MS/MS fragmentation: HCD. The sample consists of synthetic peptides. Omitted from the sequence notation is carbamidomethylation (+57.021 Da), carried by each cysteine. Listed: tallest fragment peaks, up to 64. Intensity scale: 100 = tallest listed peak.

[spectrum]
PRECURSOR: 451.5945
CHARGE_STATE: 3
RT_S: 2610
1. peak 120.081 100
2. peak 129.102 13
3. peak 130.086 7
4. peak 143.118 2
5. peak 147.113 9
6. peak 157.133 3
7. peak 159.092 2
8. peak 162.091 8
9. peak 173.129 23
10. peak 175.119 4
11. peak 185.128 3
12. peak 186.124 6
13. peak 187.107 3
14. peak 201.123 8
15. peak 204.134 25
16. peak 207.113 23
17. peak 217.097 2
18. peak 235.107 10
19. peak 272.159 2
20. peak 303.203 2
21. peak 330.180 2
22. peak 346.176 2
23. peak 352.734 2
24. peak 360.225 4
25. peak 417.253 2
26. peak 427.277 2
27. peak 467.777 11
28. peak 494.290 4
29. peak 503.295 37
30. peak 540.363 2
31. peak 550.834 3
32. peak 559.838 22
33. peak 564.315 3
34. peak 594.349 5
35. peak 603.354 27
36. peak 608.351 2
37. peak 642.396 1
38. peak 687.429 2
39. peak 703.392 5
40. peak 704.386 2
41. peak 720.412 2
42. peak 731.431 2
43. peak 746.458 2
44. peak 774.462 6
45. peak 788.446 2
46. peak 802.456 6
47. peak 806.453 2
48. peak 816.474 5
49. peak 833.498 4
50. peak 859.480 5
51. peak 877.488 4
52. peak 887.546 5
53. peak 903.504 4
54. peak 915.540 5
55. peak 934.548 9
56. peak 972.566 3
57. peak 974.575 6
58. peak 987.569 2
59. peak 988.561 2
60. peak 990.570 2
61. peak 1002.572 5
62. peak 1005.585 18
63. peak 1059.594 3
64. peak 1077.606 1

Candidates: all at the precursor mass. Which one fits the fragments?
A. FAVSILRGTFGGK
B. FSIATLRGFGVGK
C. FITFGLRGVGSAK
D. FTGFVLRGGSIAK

B fits best. Matching the b and y ions to the spectrum gives 3 for A, 15 for B, 2 for C and 2 for D.

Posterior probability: 99%
Fragment matches:
120.081  imm. F
503.295  y10^2
603.354  y12^2
204.134  y2
207.113  a2
173.129  internal SI-28
559.838  y11^2
1005.585  y10
129.102  y1-18
467.777  y9^2
235.107  b2
934.548  y9
147.113  y1
201.123  internal SI
130.086  y1-17
186.124  y2-18
703.392  y7-17
594.349  y12-18^2
816.474  y8-17
494.290  y10-18^2
833.498  y8
360.225  y4
157.133  internal IA-28
564.315  y6
550.834  y11-18^2
185.128  internal IA
187.107  y2-17
720.412  y7
988.561  y10-17
303.203  y3
987.569  y10-18
217.097  b2-18
272.159  internal SIA
417.253  y8^2
330.180  b3-18